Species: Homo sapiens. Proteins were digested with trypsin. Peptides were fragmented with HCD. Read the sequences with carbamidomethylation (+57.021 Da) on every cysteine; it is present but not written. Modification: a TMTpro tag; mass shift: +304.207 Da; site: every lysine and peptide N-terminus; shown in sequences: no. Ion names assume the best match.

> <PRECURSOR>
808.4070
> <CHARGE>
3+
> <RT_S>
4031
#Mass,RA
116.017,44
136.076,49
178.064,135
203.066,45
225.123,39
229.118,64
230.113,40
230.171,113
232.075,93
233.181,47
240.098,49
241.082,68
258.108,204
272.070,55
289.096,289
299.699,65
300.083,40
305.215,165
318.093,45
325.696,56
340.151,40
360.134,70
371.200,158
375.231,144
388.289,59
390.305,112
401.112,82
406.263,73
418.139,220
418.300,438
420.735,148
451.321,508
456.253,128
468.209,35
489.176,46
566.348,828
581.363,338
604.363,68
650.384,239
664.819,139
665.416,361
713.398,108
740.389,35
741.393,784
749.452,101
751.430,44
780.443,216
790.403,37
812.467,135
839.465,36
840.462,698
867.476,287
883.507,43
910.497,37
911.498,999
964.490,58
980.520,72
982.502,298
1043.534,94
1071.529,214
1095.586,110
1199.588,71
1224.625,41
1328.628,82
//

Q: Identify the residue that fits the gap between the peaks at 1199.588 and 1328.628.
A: Peak-to-peak difference 129.040; matches glutamate (E), residue mass 129.043.

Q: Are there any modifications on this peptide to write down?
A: No modification to report.

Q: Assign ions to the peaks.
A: 451.321 (y1 +K); 566.348 (y2 +D); 665.416 (y3 +V); 780.443 (y4 +D); 867.476 (y5 +S); 982.502 (y6 +D); 1095.586 (y7 +L); 1224.625 (y8 +E); 418.300 (b1 +I); 581.363 (b2 +Y); 741.393 (b3 +C); 840.462 (b4 +V); 911.498 (b5 +A); 1071.529 (b6 +C); 1199.588 (b7 +Q); 1328.628 (b8 +E); 964.490 (y6-H2O); 390.305 (a1); 713.398 (a3); 812.467 (a4); 883.507 (a5); 1043.534 (a6); 203.066 (internal DS); 229.118 (internal LD); 230.113 (internal QE-CO); 232.075 (internal AC); 240.098 (internal QE-H2O); 258.108 (internal QE); 289.096 (internal CQ); 300.083 (internal DSD-H2O); 318.093 (internal DSD); 360.134 (internal ACQ); 418.139 (internal CQE); 489.176 (internal ACQE); 136.076 (immonium Y); 305.215 (cleaved tag)

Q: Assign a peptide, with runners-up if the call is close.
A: IYCVACQELDSDVDK (confidence 0.99)

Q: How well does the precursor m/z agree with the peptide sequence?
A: The m/z should be 808.4075 in theory, so the error is -0.6 ppm.